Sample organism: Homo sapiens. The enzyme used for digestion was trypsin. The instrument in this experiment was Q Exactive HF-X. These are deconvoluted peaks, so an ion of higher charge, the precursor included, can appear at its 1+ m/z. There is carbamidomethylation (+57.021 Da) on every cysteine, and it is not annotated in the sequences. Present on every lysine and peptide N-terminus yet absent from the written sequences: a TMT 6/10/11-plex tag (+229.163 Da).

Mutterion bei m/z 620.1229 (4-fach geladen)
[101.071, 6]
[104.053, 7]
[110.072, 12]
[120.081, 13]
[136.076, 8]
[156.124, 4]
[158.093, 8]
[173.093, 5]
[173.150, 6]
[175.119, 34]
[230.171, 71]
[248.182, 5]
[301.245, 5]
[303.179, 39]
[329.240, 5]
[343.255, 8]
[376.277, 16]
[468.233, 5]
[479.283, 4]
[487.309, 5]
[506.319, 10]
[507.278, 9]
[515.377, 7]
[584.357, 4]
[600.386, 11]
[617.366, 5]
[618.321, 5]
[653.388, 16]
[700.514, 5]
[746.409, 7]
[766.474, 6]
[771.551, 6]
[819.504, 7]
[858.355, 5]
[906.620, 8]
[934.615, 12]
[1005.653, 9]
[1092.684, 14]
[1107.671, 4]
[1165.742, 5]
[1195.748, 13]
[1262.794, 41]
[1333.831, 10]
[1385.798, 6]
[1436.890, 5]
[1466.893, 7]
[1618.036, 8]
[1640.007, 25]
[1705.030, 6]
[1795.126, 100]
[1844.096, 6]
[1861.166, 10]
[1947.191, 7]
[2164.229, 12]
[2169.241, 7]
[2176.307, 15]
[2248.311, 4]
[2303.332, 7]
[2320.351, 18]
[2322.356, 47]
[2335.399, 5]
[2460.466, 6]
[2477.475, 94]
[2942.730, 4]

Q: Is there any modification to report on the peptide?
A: No, nothing to report.

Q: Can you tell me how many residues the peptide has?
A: The peptide is 17 residues long.

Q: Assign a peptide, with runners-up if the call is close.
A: LKAYASPAKLESIDGAR, high, 99%

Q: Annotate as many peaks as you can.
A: 136.076 [Imm-Y] | 158.093 [y1-NH3] | 175.119 [y1] | 230.171 [intact tag] | 303.179 [y3] | 343.255 [b1] | 618.321 [y6] | 700.514 [b2] | 771.551 [b3] | 906.620 [a4] | 934.615 [b4] | 1005.653 [b5] | 1092.684 [b6] | 1107.671 [b15-H2O(2+)] | 1385.798 [y11] | 1618.036 [b9] | 1947.191 [b12] | 2477.475 [p]

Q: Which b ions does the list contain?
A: b1, b2, b3, b4, b5, b6, b9 and b12.